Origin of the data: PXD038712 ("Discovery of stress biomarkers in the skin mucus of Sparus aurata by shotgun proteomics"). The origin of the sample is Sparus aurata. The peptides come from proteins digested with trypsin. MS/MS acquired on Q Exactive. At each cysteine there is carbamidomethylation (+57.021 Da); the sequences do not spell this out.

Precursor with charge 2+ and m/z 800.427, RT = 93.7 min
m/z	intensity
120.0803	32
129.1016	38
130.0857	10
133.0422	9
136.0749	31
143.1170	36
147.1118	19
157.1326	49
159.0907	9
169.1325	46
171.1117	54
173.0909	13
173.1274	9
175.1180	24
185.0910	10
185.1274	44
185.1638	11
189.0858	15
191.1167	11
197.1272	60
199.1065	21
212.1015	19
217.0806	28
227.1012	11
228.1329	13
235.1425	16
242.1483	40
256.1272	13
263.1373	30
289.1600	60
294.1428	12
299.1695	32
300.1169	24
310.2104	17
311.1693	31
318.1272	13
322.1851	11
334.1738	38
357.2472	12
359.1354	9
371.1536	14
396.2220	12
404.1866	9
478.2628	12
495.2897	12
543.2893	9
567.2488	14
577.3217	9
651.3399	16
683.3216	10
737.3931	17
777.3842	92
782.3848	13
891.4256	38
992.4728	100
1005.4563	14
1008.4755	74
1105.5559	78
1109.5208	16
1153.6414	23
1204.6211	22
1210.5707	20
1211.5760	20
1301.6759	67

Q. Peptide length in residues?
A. 14 residues in total.

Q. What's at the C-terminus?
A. Arginine (R)

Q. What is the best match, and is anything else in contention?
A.
#1 ALNPVITNPIYDNR (0.99)

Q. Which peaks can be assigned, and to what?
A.
mz,ion
136.0749,immonium Y
157.1326,a2
169.1325,PV-CO internal
175.1180,y1
185.1274,b2
197.1272,PV internal
212.1015,NP internal
228.1329,LN internal
289.1600,y2
299.1695,b3
310.2104,PVI internal
311.1693,NPV internal
396.2220,b4
404.1866,y3
478.2628,b5-NH3
495.2897,b5
567.2488,y4
651.3399,y11²⁺
777.3842,y6
891.4256,y7
992.4728,y8
1105.5559,y9
1204.6211,y10
1301.6759,y11

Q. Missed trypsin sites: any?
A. No missed sites.

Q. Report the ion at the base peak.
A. m/z 992.4728 is y8: the last 8 residues (TNPIYDNR), charge 1+.